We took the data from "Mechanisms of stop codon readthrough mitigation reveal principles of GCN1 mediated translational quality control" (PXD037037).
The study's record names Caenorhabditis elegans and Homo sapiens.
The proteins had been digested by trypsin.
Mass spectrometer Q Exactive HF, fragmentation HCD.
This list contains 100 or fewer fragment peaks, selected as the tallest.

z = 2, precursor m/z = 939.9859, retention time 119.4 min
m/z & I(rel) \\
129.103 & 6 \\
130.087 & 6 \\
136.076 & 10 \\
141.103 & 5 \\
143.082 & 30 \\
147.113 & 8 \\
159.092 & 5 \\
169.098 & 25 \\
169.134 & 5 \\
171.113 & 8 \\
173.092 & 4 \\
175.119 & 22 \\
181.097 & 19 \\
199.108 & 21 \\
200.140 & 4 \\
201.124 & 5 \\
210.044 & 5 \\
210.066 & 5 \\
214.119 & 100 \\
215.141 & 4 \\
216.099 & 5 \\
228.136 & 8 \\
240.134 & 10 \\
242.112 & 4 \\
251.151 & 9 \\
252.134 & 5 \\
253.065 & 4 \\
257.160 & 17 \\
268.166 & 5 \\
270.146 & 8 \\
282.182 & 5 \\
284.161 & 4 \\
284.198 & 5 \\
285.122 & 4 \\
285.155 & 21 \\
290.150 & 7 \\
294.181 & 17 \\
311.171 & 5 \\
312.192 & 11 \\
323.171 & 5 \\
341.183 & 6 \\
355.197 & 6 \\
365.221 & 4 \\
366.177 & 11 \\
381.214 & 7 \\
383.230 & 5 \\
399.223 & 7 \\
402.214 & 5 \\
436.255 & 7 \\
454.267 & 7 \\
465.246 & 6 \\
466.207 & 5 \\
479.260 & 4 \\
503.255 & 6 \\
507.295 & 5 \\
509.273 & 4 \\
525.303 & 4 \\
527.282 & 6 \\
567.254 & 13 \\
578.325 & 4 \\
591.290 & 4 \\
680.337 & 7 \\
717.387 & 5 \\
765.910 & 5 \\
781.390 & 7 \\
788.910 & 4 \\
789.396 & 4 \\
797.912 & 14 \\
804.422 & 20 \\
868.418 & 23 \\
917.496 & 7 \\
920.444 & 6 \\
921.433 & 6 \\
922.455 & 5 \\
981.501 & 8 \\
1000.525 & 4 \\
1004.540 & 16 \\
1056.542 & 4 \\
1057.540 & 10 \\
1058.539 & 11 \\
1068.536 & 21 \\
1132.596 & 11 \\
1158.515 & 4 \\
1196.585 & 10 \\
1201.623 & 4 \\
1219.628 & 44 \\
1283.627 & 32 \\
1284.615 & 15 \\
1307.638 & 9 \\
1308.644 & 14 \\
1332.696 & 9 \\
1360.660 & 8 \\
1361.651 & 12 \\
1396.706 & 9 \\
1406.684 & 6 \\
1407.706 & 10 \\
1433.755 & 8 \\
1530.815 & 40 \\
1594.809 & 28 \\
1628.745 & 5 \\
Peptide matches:
1) AAAAPTISQSISTLTSGM(+15.99)R 99%
Modified residues: oxidation on M18; Calculated monoisotopic mass: 1877.9517 Da; Precursor error: +3.0 ppm; Matched intensity: 59%; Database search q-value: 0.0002; Source protein: Sigma non-opioid intracellular receptor 1 (CELE_W08F4.3, O02109); Location: 44-62; Species: Caenorhabditis elegans; Neutral mass: 1877.957 Da
Assignments: 143.082 [b2], 175.119 [y1], 214.119 [b3], 240.134 [int. AAP], 252.134 [int. APT-H2O], 257.160 [a4], 270.146 [int. APT], 285.155 [b4], 294.181 [int. PTI-H2O], 311.171 [int. AAAP], 312.192 [int. PTI], 341.183 [int. AAPT], 383.230 [int. APTI], 399.223 [int. PTIS], 465.246 [b6-H2O], 466.207 [y4], 503.255 [y5-CH4SO], 527.282 [int. PTISQ], 567.254 [y5], 578.325 [b7-H2O], 680.337 [y6], 717.387 [y7-CH4SO], 765.910 [y15-CH4SO 2+], 781.390 [y7], 788.910 [y15-H2O 2+], 789.396 [y15-NH3 2+], 797.912 [y15 2+], 804.422 [y8-CH4SO], 868.418 [y8], 981.501 [y9], 1004.540 [y10-CH4SO], 1068.536 [y10], 1132.596 [y11-CH4SO], 1196.585 [y11], 1219.628 [y12-CH4SO], 1283.627 [y12], 1396.706 [y13], 1433.755 [y14-CH4SO], 1530.815 [y15-CH4SO], 1594.809 [y15]